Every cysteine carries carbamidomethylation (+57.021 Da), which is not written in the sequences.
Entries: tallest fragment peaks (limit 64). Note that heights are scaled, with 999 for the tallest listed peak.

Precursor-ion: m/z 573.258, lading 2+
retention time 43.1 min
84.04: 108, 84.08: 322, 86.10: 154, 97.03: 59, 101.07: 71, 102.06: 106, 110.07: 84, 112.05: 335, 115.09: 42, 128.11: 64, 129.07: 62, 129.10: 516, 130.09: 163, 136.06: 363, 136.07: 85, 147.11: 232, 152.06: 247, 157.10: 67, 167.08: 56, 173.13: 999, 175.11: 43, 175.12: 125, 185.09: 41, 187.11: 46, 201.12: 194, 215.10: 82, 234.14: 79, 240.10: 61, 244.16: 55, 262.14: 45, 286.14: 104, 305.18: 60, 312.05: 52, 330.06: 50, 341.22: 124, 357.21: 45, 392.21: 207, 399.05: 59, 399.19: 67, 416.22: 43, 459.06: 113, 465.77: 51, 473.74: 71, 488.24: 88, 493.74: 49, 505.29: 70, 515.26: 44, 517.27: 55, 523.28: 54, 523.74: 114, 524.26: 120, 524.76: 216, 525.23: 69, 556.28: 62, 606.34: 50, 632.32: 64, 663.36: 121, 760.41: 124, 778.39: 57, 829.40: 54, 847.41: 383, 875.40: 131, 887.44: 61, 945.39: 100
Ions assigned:
147.11 y1
234.14 y2
305.18 y3
392.21 y4
505.29 y5
606.34 y6
663.36 y7
778.39 y8
945.39 y9
201.12 b2
129.10 y1-H2O
130.09 y1-NH3
847.41 y9-H3PO4
473.74 y10-H3PO4++
173.13 a2
524.26 p-H3PO4++
84.08 Imm-K-NH3
86.10 Imm-L/I
Interpretation: TVS(ph)DGTISASK 0.99
Molecular formula: C43H77N12O22P | Explained intensity: 49% | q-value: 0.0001 | Protein's organism: Rattus norvegicus | Observed mass: 1144.501 Da | Stretches of unproven order: T1-V2

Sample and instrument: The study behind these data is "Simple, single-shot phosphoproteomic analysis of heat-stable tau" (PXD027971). Species in the dataset: Macaca mulatta and Rattus norvegicus. Enzymatic digestion was performed using trypsin. Instrument = Q Exactive.